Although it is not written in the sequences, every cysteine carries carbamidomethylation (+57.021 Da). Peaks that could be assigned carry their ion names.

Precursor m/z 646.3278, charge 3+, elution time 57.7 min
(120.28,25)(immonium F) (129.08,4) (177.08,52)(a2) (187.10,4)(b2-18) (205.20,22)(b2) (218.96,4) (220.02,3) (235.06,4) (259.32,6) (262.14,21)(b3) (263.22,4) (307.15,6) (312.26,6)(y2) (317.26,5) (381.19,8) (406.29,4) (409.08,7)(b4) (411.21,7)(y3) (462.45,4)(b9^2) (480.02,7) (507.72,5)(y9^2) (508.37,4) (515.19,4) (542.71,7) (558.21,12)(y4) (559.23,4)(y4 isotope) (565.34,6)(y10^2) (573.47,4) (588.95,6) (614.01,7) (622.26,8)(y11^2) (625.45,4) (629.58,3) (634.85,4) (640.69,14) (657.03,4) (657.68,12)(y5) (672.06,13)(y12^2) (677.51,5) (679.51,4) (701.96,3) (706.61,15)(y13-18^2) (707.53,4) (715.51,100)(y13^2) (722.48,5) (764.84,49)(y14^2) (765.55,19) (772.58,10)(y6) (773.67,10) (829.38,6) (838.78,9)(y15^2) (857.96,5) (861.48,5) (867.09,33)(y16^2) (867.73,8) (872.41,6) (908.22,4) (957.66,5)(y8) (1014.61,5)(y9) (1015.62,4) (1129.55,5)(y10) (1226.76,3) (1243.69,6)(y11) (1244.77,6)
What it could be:
- GFGFVSVNDGGKDVFVHR: 0.99
Mass error: +1.3 ppm | Explained intensity: 68% | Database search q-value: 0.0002 | Measured neutral mass: 1935.962 Da

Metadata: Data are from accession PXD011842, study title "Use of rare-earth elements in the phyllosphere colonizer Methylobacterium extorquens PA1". The specimen is from Methylorubrum extorquens PA1. Sample conditions: strain: PA1; material: bacterial cells. For digestion, trypsin was used. How were the spectra acquired? On Orbitrap Fusion, using HCD. Fragment masses are of low resolution, good to about 0.5 m/z.